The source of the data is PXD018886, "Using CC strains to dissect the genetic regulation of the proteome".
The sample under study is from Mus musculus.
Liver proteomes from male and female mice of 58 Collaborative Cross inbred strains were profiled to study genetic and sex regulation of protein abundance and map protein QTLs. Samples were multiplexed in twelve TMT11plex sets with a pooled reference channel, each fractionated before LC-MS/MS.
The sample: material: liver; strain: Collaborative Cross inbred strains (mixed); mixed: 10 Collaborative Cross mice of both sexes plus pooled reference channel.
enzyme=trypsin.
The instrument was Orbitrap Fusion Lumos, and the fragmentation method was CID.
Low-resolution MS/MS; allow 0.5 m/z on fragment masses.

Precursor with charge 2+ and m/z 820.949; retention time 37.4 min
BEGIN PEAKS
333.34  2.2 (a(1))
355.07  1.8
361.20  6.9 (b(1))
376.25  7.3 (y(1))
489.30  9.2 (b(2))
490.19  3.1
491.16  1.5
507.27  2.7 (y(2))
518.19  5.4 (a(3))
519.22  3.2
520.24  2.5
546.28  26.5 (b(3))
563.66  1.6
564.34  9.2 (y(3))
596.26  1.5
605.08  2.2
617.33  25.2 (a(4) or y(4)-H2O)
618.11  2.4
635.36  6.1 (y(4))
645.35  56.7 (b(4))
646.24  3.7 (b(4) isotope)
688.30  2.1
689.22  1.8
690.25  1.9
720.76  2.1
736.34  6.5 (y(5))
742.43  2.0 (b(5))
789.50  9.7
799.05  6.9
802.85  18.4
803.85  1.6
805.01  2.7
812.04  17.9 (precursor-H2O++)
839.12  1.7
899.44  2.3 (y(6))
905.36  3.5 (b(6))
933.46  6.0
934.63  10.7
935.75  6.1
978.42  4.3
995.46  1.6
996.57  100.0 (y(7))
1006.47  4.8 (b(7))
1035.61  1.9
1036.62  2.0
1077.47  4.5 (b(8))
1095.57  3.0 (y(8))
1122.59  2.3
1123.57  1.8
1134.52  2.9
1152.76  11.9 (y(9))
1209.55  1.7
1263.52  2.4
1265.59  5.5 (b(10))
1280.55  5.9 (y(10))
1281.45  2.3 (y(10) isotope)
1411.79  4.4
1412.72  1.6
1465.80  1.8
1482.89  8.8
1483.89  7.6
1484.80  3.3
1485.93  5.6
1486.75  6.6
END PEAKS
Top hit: (tmt)-MQGVPYTAGMK(tmt)
Confidence in the match: 0.99
Modifications: a TMT 6/10/11-plex tag on the N-terminus and a TMT 6/10/11-plex tag on K11; Monoisotopic mass: 1639.8832 Da; Explained intensity: 69%; Backbone bonds with an ion: 10 of 10; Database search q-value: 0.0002; Species: Mus musculus; Stretches of unproven order: none